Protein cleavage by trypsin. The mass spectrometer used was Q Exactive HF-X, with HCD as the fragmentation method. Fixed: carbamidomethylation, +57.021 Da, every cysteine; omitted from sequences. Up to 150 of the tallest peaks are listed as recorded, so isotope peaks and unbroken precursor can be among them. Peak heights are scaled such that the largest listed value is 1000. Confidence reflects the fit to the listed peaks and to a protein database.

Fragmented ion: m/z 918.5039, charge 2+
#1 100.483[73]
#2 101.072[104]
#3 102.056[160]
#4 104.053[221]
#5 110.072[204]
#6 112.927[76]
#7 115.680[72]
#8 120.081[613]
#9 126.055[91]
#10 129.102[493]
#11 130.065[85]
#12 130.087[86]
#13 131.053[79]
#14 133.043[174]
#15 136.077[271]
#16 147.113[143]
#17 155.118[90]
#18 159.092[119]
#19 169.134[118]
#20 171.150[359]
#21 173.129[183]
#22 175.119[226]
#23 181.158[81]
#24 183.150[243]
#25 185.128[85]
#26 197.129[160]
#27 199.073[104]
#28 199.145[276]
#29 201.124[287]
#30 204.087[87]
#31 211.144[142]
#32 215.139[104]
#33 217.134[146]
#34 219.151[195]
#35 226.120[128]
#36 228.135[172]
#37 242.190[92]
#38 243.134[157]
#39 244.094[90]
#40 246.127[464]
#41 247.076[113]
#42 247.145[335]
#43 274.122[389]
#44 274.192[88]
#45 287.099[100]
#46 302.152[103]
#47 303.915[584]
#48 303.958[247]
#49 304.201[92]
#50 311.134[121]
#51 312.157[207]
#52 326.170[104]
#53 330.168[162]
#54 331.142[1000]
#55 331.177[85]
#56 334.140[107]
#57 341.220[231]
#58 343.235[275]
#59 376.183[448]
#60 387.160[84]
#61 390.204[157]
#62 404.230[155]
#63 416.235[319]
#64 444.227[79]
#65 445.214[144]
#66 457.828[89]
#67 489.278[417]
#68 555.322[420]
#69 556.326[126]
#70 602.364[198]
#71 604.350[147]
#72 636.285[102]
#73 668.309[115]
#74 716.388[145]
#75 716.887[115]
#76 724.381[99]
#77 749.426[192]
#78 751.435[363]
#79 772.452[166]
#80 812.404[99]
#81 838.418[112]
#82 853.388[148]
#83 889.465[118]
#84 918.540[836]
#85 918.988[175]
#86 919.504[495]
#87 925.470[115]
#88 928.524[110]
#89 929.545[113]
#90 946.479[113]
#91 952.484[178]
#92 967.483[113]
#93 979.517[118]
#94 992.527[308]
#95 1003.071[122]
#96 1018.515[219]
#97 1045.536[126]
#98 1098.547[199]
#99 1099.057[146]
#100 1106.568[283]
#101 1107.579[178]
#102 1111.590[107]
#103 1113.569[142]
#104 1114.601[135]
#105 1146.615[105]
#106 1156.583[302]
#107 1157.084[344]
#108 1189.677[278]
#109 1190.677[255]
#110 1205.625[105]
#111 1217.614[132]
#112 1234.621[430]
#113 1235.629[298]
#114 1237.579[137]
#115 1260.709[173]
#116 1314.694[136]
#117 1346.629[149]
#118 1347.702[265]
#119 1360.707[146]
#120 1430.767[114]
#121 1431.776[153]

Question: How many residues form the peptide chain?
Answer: The peptide is 15 residues long.

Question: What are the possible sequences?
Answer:
* VFELIQNGWFLSQVR - 90%

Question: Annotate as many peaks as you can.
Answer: Imm-Q = 101.072; Imm-E = 102.056; Imm-F = 120.081; Imm-W = 159.092; y1 = 175.119; a2 = 219.151; b2 = 247.145; y2 = 274.192; b3 = 376.183; b4 = 489.278; b5 = 602.364; y6 = 749.426; y8 = 992.527; y9 = 1106.568; y9 M+1 = 1107.579; b10-NH3 = 1217.614; b10 = 1234.621; b10 M+1 = 1235.629; b11 = 1347.702
Likely co-fragmented peptide: CLGIPNTAHFANVTQIEDAVSLWAK (3+, m/z 919.13): y1 = 147.113; b2 = 274.122; b3 = 331.142; y3 = 404.230; b4 = 444.227; y9 = 1018.515; y12 = 1360.707